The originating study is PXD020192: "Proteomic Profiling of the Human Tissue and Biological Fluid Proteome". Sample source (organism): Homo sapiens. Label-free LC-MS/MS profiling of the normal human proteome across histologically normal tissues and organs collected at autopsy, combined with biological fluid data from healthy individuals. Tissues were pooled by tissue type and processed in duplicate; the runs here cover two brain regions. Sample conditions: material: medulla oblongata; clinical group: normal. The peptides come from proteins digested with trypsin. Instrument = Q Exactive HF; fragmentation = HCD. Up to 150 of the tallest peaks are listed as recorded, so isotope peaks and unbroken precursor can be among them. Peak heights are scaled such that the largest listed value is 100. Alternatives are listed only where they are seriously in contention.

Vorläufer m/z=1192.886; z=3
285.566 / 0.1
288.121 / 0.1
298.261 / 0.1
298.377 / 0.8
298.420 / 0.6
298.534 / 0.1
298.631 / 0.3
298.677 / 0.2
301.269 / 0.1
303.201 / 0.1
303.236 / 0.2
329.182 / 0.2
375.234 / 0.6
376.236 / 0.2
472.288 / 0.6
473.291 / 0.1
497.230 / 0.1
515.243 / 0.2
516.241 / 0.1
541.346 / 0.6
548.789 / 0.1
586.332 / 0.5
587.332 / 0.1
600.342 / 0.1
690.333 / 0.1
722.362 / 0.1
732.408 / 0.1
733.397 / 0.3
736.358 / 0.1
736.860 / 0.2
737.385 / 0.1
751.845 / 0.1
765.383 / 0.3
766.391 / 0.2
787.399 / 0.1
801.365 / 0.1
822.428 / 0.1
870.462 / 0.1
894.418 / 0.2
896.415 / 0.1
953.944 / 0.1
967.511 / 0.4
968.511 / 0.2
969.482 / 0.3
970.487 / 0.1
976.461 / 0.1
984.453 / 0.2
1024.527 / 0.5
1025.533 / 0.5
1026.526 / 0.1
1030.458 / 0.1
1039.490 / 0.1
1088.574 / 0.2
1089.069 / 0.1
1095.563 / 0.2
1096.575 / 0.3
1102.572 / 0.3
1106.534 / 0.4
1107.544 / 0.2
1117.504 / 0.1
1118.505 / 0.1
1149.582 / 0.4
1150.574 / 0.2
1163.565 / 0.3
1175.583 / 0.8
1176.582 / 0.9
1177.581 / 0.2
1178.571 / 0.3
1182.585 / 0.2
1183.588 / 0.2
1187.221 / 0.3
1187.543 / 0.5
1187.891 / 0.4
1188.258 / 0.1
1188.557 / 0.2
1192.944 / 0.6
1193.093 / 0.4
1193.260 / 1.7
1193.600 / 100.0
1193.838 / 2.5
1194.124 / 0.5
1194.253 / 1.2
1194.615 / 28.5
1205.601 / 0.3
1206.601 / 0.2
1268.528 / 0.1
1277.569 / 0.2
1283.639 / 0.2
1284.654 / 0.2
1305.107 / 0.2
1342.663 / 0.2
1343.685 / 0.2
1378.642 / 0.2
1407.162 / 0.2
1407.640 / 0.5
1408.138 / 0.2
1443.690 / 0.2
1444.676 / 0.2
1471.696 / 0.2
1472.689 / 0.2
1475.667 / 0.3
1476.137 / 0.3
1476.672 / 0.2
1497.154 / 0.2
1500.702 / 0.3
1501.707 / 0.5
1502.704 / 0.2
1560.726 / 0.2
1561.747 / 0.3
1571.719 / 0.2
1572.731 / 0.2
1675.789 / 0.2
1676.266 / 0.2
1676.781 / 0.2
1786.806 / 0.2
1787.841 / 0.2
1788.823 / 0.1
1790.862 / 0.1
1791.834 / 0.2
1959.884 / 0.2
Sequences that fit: {"(+57.02)-GLTEGLHGFHVHEFGDNTAGC(+57.02)TSAGPHFNPLSR": "leaning, 65%"}
Observed mass: 3575.636 Da
Peak labels: 329.182 -> b3, 375.234 -> y3, 376.236 -> y3 M+1, 472.288 -> y4, 473.291 -> y4 M+1, 497.230 -> b5-H2O, 515.243 -> b5, 586.332 -> y5, 587.332 -> y5 M+1, 733.397 -> y6, 736.358 -> b13²⁺, 736.860 -> b13²⁺ M+1, 765.383 -> b7, 766.391 -> b7 M+1, 870.462 -> y7, 967.511 -> y8, 968.511 -> y8 M+1, 969.482 -> b9, 970.487 -> b9 M+1, 1024.527 -> y9, 1025.533 -> y9 M+1, 1030.458 -> b19-NH3²⁺, 1095.563 -> y10, 1096.575 -> y10 M+1, 1106.534 -> b10, 1107.544 -> b10 M+1, 1182.585 -> y11, 1183.588 -> y11 M+1, 1187.221 -> prec-NH3³⁺, 1205.601 -> b11, 1206.601 -> b11 M+1, 1268.528 -> b24-NH3²⁺, 1283.639 -> y12, 1284.654 -> y12 M+1, 1342.663 -> b12, 1443.690 -> y13, 1471.696 -> b13, 1472.689 -> b13 M+1, 1500.702 -> y14, 1501.707 -> y14 M+1, 1502.704 -> y14 M+2, 1571.719 -> y15, 1572.731 -> y15 M+1, 1675.789 -> b15, 1676.781 -> b15 M+1, 1786.806 -> y17, 1788.823 -> prec²⁺